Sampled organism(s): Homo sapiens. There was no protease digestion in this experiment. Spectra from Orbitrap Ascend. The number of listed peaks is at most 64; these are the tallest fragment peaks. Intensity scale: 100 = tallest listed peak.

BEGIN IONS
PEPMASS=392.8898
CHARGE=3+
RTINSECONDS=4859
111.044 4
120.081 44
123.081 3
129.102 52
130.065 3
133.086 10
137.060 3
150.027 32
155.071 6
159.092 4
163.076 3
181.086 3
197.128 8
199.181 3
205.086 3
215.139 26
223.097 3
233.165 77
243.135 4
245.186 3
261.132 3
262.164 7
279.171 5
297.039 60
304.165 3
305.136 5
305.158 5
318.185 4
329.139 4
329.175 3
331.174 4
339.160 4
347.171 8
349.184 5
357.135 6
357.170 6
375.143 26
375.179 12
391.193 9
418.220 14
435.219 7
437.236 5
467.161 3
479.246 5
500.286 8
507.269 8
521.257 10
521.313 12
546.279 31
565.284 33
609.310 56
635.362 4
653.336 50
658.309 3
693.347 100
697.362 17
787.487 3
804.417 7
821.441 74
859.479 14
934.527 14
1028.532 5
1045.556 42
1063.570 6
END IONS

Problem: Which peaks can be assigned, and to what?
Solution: y3+ (418.22), y4+ (546.28), y5+ (693.35), y6+ (821.44), y7+ (934.53), y8+ (1063.57), b2+ (243.14), y6-NH3+ (804.42), y8-H2O+ (1045.56), a2+ (215.14), imm. F (120.08), imm. W (159.09)

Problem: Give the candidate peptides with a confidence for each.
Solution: IEIKFQGRW
Reliability: near certain
Runners-up: none close